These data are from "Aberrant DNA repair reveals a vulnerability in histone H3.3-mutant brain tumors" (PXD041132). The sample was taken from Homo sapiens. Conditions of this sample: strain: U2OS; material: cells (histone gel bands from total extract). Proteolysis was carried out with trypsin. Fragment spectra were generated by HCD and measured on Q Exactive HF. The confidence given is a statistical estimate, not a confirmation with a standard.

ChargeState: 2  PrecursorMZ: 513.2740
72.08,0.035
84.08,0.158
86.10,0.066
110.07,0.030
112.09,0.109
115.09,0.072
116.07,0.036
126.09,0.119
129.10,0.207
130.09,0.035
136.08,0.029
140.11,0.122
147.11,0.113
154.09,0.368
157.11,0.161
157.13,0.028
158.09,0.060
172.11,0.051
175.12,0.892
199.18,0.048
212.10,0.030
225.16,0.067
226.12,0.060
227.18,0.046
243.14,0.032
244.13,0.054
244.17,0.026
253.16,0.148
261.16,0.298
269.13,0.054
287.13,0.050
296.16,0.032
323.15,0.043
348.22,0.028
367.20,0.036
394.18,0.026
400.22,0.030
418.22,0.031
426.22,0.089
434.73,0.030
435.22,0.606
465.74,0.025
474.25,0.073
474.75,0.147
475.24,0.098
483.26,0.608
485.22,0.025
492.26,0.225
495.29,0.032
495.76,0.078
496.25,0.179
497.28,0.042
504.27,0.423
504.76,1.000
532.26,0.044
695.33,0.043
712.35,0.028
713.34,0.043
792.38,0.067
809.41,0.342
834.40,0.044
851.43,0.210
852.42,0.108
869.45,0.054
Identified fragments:
| m/z | ion |
|---|---|
| 175.12 | y(1) +R |
| 869.45 | y(6) |
| 435.22 | y(6)^2+ |
| 418.22 | b(3) +RNF |
| 532.26 | b(4) +N |
| 695.33 | b(5) +Y |
| 851.43 | b(6) +R |
| 426.22 | b(6)^2+ |
| 157.11 | y(1)-H2O |
| 158.09 | y(1)-NH3 |
| 852.42 | y(6)-NH3 |
| 834.40 | b(6)-NH3 |
| 504.27 | p-H2O^2+ |
| 504.76 | p-NH3^2+ |
| 112.09 | imm(R-NH3) |
| 136.08 | imm(Y) |
Shortlist:
1. RNFNYRR (prob. 0.90)
Mods: none
Molecular formula: C44H68N18O11
Calculated mass: 1024.5315 Da
Error: +1.9 ppm
Matched intensity: 46%
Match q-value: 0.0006
Protein match: Y-box-binding protein 1 (YBX1, P67809)
Neutral mass: 1024.533 Da
Order not fixed by the main ion series: N2-F3